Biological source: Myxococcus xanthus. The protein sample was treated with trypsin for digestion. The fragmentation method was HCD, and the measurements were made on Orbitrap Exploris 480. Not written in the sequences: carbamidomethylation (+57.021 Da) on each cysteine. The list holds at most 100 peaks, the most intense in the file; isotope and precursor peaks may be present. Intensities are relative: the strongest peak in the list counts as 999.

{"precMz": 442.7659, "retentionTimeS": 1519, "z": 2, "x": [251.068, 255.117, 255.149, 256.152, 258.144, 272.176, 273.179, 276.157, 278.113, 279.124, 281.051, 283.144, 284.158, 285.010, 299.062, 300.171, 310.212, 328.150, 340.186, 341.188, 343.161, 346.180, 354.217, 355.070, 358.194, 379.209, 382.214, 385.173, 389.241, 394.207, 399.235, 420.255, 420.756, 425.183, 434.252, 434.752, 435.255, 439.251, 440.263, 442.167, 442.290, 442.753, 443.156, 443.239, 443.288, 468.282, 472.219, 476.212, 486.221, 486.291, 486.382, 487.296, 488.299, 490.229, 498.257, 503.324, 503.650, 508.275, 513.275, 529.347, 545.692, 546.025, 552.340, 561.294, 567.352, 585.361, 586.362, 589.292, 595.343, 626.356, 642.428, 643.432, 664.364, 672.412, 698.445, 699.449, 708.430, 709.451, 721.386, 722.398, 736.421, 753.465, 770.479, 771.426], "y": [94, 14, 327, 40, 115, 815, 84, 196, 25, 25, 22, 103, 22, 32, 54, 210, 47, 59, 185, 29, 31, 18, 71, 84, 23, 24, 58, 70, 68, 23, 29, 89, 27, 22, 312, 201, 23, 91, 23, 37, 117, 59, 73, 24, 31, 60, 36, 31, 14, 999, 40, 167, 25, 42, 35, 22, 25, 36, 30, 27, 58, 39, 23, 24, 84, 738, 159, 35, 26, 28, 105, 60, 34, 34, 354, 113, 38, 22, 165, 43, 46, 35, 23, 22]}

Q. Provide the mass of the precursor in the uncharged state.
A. From (m/z − 1.00728) × 2 we get 883.517 Da.

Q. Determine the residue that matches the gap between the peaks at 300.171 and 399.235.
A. Delta = 99.064; match: valine (V) (residue mass 99.068).

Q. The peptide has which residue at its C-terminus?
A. The residue is lysine (K).

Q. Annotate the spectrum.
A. y2-H2O at 258.144, a2 at 272.176, a2 M+1 at 273.179, y2 at 276.157, b2 at 300.171, internal-IVP at 310.212, internal-PLE at 340.186, internal-PLE M+1 at 341.188, y3 at 389.241, b3 at 399.235, p-NH3++ at 434.252, p-NH3++ M+1 at 434.752, p-NH3++ M+2 at 435.255, y4-H2O at 468.282, y4 at 486.291, y4 M+1 at 487.296, y4 M+2 at 488.299, y5-H2O at 567.352, y5 at 585.361, y5 M+1 at 586.362, y6 at 698.445, y6 M+1 at 699.449

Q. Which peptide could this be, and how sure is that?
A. WIVPLEK
Confidence: 99%

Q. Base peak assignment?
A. That's y4 at m/z 486.291, in other words the last 4 residues (PLEK), charge 1+.

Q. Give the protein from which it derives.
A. AAA family ATPase (BHS09_14405, A0AAE6KS95), residues 309 to 315 (shared; other genes: 1).